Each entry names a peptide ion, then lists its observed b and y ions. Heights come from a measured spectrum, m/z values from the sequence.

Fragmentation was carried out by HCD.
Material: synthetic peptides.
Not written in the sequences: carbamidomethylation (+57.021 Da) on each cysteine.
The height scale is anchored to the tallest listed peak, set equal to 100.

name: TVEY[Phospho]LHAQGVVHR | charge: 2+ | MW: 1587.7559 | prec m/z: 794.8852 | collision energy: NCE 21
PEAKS
- 175.119 = 35% "y1"
- 201.123 = 8% "b2"
- 312.178 = 34% "y2"
- 330.166 = 5% "b3"
- 411.246 = 51% "y3"
- 508.791 = 7% "y9++"
- 510.315 = 5% "y4"
- 567.336 = 59% "y5"
- 573.196 = 34% "b4"
- 630.306 = 61% "y10++"
- 686.280 = 37% "b5"
- 694.827 = 86% "y11++"
- 695.395 = 41% "y6"
- 744.361 = 8% "y12++"
- 766.432 = 100% "y7"
- 823.339 = 78% "b6"
- 894.376 = 48% "b7"
- 903.491 = 82% "y8"
- 1016.575 = 29% "y9"
- 1022.434 = 40% "b8"
- 1079.456 = 7% "b9"
- 1178.524 = 32% "b10"
- 1259.604 = 5% "y10"
- 1277.593 = 22% "b11"
- 1388.647 = 6% "y11"
- 1414.651 = 24% "b12"
END

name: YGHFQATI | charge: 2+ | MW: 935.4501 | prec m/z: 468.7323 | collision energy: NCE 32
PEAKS
- 132.102 = 100% "y1"
- 221.092 = 4% "b2"
- 233.150 = 69% "y2"
- 317.143 = 9% "b5++"
- 358.151 = 88% "b3"
- 403.185 = 13% "b7++"
- 505.219 = 33% "b4"
- 633.278 = 59% "b5"
- 704.315 = 72% "b6"
- 805.363 = 16% "b7"
END

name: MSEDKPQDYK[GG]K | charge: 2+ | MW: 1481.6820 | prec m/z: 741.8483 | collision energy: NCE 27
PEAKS
- 147.113 = 13% "y1"
- 219.080 = 14% "b2"
- 389.251 = 14% "y2"
- 463.149 = 30% "b4"
- 510.777 = 18% "y7++"
- 552.314 = 28% "y3"
- 568.291 = 15% "y8++"
- 591.244 = 22% "b5"
- 632.812 = 14% "y9++"
- 667.341 = 13% "y4"
- 668.796 = 9% "b10++"
- 676.328 = 30% "y10++"
- 892.452 = 100% "y6"
- 931.383 = 27% "b8"
- 1020.547 = 15% "y7"
- 1094.446 = 15% "b9"
- 1135.574 = 15% "y8"
- 1336.584 = 14% "b10"
END